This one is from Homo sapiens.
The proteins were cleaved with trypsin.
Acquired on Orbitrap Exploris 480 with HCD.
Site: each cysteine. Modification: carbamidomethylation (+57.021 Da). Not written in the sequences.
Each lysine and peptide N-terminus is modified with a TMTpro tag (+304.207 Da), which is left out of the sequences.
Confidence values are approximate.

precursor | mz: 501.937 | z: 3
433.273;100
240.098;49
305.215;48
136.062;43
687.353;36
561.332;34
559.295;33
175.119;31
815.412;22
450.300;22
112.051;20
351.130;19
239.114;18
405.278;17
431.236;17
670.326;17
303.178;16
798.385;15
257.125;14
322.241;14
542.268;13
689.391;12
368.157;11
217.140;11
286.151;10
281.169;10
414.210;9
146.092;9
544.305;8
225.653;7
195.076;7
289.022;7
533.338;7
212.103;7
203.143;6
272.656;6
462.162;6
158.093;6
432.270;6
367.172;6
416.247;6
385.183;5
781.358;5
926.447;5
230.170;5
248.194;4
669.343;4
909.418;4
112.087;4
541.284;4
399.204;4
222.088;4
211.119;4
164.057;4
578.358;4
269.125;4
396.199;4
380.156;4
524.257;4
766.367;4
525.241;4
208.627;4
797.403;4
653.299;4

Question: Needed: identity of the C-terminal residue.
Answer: It is arginine (R).

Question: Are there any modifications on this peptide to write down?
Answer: None.

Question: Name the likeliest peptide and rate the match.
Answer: QQQQQQQQR
Confidence in the match: very high, 99%
Competing matches: none in contention

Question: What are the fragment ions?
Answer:
- immonium R-NH3, 112.087
- y1-NH3, 158.093
- y1, 175.119
- int(QQ), 257.125
- y2-NH3, 286.151
- y2, 303.178
- whole tag, 305.215
- int(QQQ), 385.183
- a1, 405.278
- y3-NH3, 414.210
- y3, 431.236
- b1, 433.273
- a2, 533.338
- y4-H2O, 541.284
- y4-NH3, 542.268
- b2-NH3, 544.305
- y4, 559.295
- b2, 561.332
- y5-NH3, 670.326
- y5, 687.353
- b3, 689.391
- y6-NH3, 798.385
- y6, 815.412
- y7-NH3, 926.447

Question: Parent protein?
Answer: AT-rich interactive domain-containing protein 1A (ARID1A, O14497), residues 1327 to 1335; it is shared, with other genes numbering 7.

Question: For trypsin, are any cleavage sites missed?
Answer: None present.

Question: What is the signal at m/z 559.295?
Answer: At m/z 559.295: y4, corresponding to the last 4 residues (QQQR), charge 1+.

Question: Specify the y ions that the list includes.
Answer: y1, y2, y3, y4, y5 and y6.